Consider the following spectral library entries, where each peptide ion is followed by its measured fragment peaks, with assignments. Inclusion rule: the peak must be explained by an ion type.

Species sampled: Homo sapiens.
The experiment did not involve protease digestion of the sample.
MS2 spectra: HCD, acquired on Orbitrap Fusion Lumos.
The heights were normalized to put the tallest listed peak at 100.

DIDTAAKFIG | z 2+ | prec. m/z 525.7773
[120.0810, 16] [imm. F] [189.1234, 6] [y2] [201.1235, 100] [a2] [229.1184, 18] [b2] [270.1088, 7] [internal-DTA-18]
[288.1200, 5] [internal-DTA] [344.1442, 8] [b3] [359.1562, 10] [internal-DTAA] [418.2456, 5] [internal-AAKF] [464.2870, 8] [y4]
[535.3225, 8] [y5] [587.2652, 9] [b6] [606.3606, 5] [y6] [707.4104, 7] [y7] [804.4240, 5] [y8-18]
[822.4380, 15] [y8] [844.4198, 7] [b8-18] [862.4304, 29] [b8]
Confidence: secure, 99%